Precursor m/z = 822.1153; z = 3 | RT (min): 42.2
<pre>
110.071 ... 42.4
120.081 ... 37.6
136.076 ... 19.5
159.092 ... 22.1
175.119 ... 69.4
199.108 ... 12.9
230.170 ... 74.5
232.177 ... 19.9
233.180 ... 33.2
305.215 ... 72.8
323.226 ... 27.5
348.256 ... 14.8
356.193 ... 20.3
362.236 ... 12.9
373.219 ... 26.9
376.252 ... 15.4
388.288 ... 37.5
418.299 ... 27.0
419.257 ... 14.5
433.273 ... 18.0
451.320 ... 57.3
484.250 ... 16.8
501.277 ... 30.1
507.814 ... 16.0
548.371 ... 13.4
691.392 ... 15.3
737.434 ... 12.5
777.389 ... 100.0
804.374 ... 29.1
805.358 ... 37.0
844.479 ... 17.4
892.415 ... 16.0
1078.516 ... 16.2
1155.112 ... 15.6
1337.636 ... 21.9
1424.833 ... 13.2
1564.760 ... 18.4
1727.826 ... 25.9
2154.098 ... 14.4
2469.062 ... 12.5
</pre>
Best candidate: (+304.21)-K(+304.21)YGGISTASVDFEQPTR (99%)
Modified residues: a TMTpro tag on the N-terminus and a TMTpro tag on K1
Calculated monoisotopic mass: 2463.3255 Da
Error: -0.6 ppm
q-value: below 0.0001
Source protein: RNA-binding protein 10 (RBM10, P98175)
Protein positions: 837-853
Ion assignments: 120.081 = imm. F | 136.076 = imm. Y | 175.119 = y_1 | 199.108 = int PT | 305.215 = tag ion | 356.193 = y_3-NH3 | 373.219 = y_3 | 484.250 = y_4-NH3 | 501.277 = y_4 | 507.814 = b_4 2+ | 737.434 = b_9 2+ | 777.389 = y_6 | 844.479 = b_11 2+ | 892.415 = y_7 | 1078.516 = y_9 | 1337.636 = y_12 | 1564.760 = y_15 | 1727.826 = y_16

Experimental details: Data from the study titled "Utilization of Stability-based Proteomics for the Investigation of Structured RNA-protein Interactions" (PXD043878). The sample material stems from Homo sapiens. Sample conditions: strain: LNCaP; material: nuclear lysate. The digest was prepared with trypsin. Note that the data were acquired on Orbitrap Exploris 480 with HCD fragmentation.